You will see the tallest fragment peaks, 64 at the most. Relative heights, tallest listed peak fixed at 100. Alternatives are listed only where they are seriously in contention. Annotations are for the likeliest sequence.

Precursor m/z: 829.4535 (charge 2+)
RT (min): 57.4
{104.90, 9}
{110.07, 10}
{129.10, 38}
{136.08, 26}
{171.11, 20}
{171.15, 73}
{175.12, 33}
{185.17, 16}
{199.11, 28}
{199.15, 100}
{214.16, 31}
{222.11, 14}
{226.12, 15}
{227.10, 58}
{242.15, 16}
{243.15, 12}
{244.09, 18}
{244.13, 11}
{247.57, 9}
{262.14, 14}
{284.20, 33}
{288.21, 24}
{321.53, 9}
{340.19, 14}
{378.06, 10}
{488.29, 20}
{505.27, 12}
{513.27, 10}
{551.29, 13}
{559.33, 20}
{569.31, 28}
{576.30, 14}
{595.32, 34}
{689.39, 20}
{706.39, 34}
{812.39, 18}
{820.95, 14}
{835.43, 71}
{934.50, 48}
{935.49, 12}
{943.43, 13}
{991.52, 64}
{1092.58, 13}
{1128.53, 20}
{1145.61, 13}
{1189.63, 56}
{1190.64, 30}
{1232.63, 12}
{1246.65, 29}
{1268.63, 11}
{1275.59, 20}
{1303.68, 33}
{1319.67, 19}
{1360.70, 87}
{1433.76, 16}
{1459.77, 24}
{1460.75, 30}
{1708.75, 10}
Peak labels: y1 175.12; y2 288.21; y4 488.29; y5 559.33; y6 706.39; y7 835.43; y8 934.50; y9 991.52; y10 1092.58; y11 1189.63; y11^2+ 595.32; y12 1246.65; y13 1303.68; y14 1360.70; y15 1459.77; b2 199.15; a2 171.15; precursor-NH3^2+ 820.95; PT-CO internal 171.11; PT internal 199.11
Interpretation: VVVGGGPTGVEFAAELR (confidence 99%)
Mods: none
Theoretical neutral mass: 1656.8835 Da
Matched intensity: 55%
Bond coverage: 14 of 16
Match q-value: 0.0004
Protein: External NADH-ubiquinone oxidoreductase 1, mitochondrial (NDE1, P40215)
Species: Saccharomyces cerevisiae
Cleavage: one end was not made by the enzyme
Stretches of unproven order: A14-E15

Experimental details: The specimen is from Saccharomyces cerevisiae. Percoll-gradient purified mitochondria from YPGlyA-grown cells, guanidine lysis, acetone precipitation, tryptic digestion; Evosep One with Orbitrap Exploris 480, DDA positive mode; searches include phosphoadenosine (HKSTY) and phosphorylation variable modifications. Sample conditions: material: mitochondria; genotype: wild type; method: Orbitrap Exploris 480, DDA positive mode. Peptides were generated by digestion with trypsin. Peptides were fragmented with HCD.